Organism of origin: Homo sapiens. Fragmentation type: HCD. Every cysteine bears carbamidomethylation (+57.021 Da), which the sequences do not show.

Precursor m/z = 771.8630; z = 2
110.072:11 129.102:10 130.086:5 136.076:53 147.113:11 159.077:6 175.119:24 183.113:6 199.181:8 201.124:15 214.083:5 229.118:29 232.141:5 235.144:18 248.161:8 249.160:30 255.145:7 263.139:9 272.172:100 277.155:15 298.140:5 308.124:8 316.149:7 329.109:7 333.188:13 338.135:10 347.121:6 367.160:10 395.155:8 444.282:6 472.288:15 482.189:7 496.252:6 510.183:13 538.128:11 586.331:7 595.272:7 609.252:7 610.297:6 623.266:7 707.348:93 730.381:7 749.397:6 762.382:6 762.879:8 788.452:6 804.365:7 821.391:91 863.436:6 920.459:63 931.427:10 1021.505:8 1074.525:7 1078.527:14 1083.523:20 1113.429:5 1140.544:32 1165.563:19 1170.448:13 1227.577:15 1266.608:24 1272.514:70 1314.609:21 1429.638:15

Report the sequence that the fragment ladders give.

The neutral mass is 1541.711 Da for the 2+ precursor at m/z 771.8630.

y ladder, starting at 19.018 for water plus a proton, read from the C-terminus:
y1 175.119: +156.101 = R
y2 232.141: +57.022 = G
y3 333.188: +101.047 = T
y4 496.252: +163.064 = Y
y5 610.297: +114.045 = N
y6 707.348: +97.051 = P
y7 821.391: +114.043 = N
y8 920.459: +99.068 = V
y9 1083.523: +163.064 = Y
y10 1140.544: +57.021 = G
y11 1227.577: +87.033 = S
y12 1314.609: +87.032 = S
y13 1429.638: +115.029 = D
Step from the last y ion to MH+: 113.08 = L/I

b fragments, read from the N-terminus, starting with one proton (1.007):
b2 229.118: +228.111 = perhaps D + L/I, or E + V, or M + P (order unknown)
b3 316.149: +87.031 = S
b 623.266: +307.117 = perhaps C(+57.02) + F (order unknown)

Spectrum assigned to IDSSGYVNPNYTGR (calc. 1541.711 Da). Caveat: nothing in these steps tells L from I.

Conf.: 0.99
Assignments: y6 (707.348), y7 (821.391), y8 (920.459), imm. Y (136.076), y10 (1140.544), b2 (229.118), y1 (175.119), y12 (1314.609), y9 (1083.523), internal-YV-CO (235.144), y13 (1429.638), y11 (1227.577), a2 (201.124), y3 (333.188), internal-YV (263.139), internal-SGY (308.124), internal-SSGY (395.155), b6 (623.266), a6 (595.272), b3 (316.149), y7-NH3 (804.365), internal-DSSG (347.121), y5 (610.297), internal-TG (159.077), y4 (496.252), y2 (232.141), b3-H2O (298.140)